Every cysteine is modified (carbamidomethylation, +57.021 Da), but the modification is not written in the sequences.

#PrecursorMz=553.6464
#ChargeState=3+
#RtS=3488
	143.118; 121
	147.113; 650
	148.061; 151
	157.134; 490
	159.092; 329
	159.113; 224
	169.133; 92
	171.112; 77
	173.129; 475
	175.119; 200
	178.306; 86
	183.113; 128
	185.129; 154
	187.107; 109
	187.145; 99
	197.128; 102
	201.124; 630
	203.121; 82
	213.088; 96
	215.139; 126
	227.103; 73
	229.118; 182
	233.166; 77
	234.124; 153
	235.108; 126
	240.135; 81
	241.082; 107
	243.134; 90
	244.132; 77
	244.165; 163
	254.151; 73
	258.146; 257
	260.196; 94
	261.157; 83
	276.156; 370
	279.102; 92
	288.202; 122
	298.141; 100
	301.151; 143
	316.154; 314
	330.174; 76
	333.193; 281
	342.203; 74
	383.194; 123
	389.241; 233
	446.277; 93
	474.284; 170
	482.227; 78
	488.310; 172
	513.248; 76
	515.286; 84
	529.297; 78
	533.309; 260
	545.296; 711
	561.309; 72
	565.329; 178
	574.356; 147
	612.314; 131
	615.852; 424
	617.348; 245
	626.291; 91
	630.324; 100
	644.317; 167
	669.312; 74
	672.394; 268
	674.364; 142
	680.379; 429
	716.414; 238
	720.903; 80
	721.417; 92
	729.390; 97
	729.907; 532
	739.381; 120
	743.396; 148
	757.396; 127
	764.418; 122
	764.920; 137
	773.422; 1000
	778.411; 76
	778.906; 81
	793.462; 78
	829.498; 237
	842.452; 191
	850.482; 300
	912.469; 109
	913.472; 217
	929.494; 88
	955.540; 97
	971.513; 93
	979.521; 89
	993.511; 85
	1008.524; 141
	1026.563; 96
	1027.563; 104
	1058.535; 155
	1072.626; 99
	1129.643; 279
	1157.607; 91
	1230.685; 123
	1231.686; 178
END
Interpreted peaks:
147.113 → y(1) +K
276.156 → y(2) +E
389.241 → y(3) +L
488.310 → y(4) +V
617.348 → y(5) +E
716.414 → y(6) +V
829.498 → y(7) +L
1072.626 → y(9) +DK
1129.643 → y(10) +G
565.329 → y(10)++
1230.685 → y(11) +T
615.852 → y(11)++
672.394 → y(12)++ +L
729.907 → y(13)++ +D
773.422 → y(14)++ +S
201.124 → b(2) +LS
316.154 → b(3) +D
258.146 → y(2)-H2O
720.903 → y(13)-H2O++
764.418 → y(14)-H2O++
764.920 → y(14)-NH3++
183.113 → b(2)-H2O
298.141 → b(3)-H2O
173.129 → a(2)
187.145 → int LT-CO
197.128 → int LT-H2O
215.139 → int LT
229.118 → int DL
243.134 → int LE
244.132 → int DK
301.151 → int GDK
342.203 → int LVE
1231.686 → y(11) isotope
Best match: LSDLTGDKLVEVLEK - 99%
Modifications: none; Explained intensity: 47%; Bond coverage: 13 of 14; Observed mass: 1657.917 Da; Order taken from the database: D7-K8

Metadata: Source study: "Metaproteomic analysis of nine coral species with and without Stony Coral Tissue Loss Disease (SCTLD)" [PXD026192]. Recorded for this sample: organism: Pseudodiploria clivosa; material: coral nubbin (tissue with skeleton). Protease: trypsin. Instrument: Orbitrap Fusion Lumos.